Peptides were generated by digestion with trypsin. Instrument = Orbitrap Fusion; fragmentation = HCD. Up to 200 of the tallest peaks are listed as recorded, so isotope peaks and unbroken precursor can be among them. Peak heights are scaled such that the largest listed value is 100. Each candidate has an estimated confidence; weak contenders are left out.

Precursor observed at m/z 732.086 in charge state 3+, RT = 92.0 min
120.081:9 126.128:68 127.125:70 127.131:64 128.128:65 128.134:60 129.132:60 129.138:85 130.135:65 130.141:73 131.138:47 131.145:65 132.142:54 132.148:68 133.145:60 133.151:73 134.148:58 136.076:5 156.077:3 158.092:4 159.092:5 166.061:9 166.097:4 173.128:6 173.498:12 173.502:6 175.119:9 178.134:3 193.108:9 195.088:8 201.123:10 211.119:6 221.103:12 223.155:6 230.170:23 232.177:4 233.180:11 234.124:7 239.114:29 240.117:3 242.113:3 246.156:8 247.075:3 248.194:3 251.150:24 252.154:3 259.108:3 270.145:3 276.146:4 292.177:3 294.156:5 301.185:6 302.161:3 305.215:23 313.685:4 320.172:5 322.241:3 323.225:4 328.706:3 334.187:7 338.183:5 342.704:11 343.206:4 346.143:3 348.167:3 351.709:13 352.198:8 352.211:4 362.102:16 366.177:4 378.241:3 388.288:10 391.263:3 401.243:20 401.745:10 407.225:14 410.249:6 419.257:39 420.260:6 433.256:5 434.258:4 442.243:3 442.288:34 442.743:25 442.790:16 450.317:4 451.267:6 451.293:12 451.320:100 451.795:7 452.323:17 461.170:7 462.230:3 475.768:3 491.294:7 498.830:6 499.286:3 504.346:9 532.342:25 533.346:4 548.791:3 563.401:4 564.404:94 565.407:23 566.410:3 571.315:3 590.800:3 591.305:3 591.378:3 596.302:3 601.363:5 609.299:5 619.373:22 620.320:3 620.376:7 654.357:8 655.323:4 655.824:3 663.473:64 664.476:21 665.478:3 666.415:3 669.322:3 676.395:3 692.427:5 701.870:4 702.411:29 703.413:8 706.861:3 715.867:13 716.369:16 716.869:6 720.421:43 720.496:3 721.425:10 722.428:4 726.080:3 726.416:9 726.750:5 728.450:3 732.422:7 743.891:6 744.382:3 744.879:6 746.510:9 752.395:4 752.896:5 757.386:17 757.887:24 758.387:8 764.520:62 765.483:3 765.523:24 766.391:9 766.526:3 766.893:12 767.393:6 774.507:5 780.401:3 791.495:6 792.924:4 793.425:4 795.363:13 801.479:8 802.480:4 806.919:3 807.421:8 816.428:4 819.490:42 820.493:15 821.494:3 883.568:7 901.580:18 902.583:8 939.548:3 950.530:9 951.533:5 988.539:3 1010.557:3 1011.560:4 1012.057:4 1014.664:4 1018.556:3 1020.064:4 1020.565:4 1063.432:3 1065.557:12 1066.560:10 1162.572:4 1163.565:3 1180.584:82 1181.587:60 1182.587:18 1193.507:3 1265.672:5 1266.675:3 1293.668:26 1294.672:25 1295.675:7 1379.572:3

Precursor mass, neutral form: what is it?
Multiplying (m/z − 1.00728) by 3 gives a neutral mass of 2193.236 Da.

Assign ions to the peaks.
y1 +K[+304.2071] 451.320
y2 +L 564.404
y3 +V 663.473
y4 +T 764.520
y5 +H 901.580
y5++ 451.293
y6 +I 1014.664
b1 +[+304.2071]-N 419.257
b2 +L 532.342
b3 +S 619.373
b4 +T 720.421
b5 +V 819.490
b6 +M 950.530
b7 +D 1065.557
b8 +D 1180.584
b9 +I 1293.668
b10++ +H 715.867
b11++ +T 766.391
y4-H2O 746.510
y5-H2O 883.568
y5-H2O++ 442.288
y6-H2O++ 498.830
b3-H2O 601.363
b4-H2O 702.411
b5-H2O 801.479
b8-H2O 1162.572
b10-H2O++ 706.861
b11-H2O++ 757.386
b12-H2O++ 806.919
a1 391.263
a2 504.346
a3 591.378
a4 692.427
a5 791.495
a9 1265.672
precursor-H2O+++ 726.080
precursor-NH3+++ 726.416
int(LS-CO) 173.128
int(LS) 201.123
int(HT-CO) 211.119
int(HT-H2O) 221.103
int(IH-CO) 223.155
int(HT) 239.114
int(MD) 247.075
int(IH) 251.150
int(HTV-H2O) 320.172
int(IHT-H2O) 334.187
int(HTV) 338.183
int(VMD) 346.143
int(IHT) 352.198
int(MDD) 362.102
int(DIH) 366.177
int(IHTV) 451.267
int(VMDD) 461.170
intact tag 305.215
tag reporter 126.128
tag reporter 127.125
tag reporter 127.131
tag reporter 128.128
tag reporter 128.134
tag reporter 129.132
tag reporter 129.138
tag reporter 130.135
tag reporter 130.141
tag reporter 131.138
tag reporter 131.145
tag reporter 132.142
tag reporter 132.148
tag reporter 133.145
tag reporter 133.151
tag reporter 134.148
int(HT) isotope 240.117
int(IH) isotope 252.154
b1 isotope 420.260
y5-H2O++ isotope 442.790
y5++ isotope 451.795
y1 isotope 452.323
b2 isotope 533.346
y2 isotope 565.407
y2 2nd isotope 566.410
b3 isotope 620.376
y3 isotope 664.476
y3 2nd isotope 665.478
b4-H2O isotope 703.413
b10++ isotope 716.369
b10++ 2nd isotope 716.869
b4 isotope 721.425
b4 2nd isotope 722.428
precursor-NH3+++ isotope 726.750
b11-H2O++ isotope 757.887
b11-H2O++ 2nd isotope 758.387
y4 isotope 765.523
y4 2nd isotope 766.526
b11++ isotope 766.893
b11++ 2nd isotope 767.393
b5-H2O isotope 802.480
b5 isotope 820.493
b5 2nd isotope 821.494
y5 isotope 902.583
b6 isotope 951.533
b7 isotope 1066.560
b8-H2O isotope 1163.565
b8 isotope 1181.587
b8 2nd isotope 1182.587
a9 isotope 1266.675
b9 isotope 1294.672
b9 2nd isotope 1295.675

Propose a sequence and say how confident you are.
1. [+304.2071]-NLSTVMDDIHTVLK[+304.2071] (confidence 0.99)